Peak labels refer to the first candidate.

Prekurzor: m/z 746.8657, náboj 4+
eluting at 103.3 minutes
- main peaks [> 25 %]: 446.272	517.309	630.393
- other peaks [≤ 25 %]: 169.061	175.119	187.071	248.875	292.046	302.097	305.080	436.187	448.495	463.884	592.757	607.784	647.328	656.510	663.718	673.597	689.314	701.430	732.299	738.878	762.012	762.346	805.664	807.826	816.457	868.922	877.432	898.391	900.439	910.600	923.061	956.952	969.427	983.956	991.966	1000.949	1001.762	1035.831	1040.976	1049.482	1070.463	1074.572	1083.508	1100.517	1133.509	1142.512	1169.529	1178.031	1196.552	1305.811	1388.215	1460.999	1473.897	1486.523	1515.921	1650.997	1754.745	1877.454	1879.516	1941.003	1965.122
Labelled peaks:
- y1, 175.119
- y4, 446.272
- y5, 517.309
- y6, 630.393
- y7, 701.430
- y8, 816.457
- y26+++, 900.439
- b2, 187.071
- b11, 1100.517
- b12++, 607.784
- b19++, 991.966
- b20++, 1049.482
- b22++, 1142.512
- b22+++, 762.012
- b23++, 1178.031
- y17-NH3++, 877.432
- b2-H2O, 169.061
- b9-H2O, 898.391
- b10-H2O, 969.427
- b12-H2O, 1196.552
- b20-NH3++, 1040.976
- b22-H2O++, 1133.509
- DAD internal, 302.097
- b22+++ isotope, 762.346
Suggested sequence: EGVTGFHMGALNPDKLDEADADALAATVR (probable, 90%)
Mods: none | Share of listed intensity explained: 60% | Order taken from the database: E1-G2, T4-L11, P13-A19, A26-V28

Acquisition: organism=Chlamydomonas reinhardtii. The protease used was trypsin. Instrument of acquisition: Orbitrap Fusion.